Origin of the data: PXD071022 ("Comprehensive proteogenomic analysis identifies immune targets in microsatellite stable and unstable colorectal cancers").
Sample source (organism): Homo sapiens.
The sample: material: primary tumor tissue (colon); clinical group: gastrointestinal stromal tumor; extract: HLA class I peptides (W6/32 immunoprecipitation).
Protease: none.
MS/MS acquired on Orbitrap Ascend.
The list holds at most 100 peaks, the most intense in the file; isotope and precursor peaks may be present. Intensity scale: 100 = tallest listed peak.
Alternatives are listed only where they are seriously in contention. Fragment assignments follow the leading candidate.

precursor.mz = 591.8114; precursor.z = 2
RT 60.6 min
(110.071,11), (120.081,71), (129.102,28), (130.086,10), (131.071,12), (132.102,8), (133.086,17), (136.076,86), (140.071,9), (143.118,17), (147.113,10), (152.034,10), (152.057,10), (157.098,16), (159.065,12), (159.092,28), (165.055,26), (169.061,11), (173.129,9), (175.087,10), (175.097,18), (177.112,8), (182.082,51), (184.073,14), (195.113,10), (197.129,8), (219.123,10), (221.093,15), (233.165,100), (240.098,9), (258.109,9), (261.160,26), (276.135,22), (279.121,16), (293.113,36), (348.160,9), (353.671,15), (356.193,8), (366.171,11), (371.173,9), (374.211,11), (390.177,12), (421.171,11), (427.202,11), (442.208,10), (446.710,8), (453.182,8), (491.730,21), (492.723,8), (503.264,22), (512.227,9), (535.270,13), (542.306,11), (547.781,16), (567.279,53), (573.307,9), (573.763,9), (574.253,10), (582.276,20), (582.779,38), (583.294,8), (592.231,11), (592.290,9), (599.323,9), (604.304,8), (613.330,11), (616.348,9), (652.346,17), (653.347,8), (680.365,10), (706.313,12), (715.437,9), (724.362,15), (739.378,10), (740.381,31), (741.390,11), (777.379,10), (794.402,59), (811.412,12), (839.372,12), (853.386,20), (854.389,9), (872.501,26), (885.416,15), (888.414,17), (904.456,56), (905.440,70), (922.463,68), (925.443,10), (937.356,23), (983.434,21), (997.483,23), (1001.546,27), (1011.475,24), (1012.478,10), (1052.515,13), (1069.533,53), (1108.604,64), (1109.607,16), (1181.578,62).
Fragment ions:
  120.08 imm(F)
  136.08 imm(Y)
  182.08 y1
  233.17 a2
  240.10 int QE-H2O
  258.11 int QE
  261.16 b2
  276.14 int FQ
  293.11 y2-H2O
  356.19 int QNI
  390.18 int FQN
  421.17 y3-H2O
  503.26 b4
  535.27 y8²⁺
  567.28 y4
  583.29 parent-NH3²⁺
  599.32 b5-NH3
  616.35 b5
  680.37 y5
  777.38 y6-NH3
  794.40 y6
  872.50 b7
  904.46 y7-H2O
  905.44 y7-NH3
  922.46 y7
  1001.55 b8
  1052.52 y8-NH3
  1069.53 y8
Best hit: IFQNIKQEY (prob. 0.99)
Modifications: none; Molecular formula: C55H83N13O16; Monoisotopic mass: 1181.6081 Da; Matched intensity: 47%; Bonds covered: 7 of 8; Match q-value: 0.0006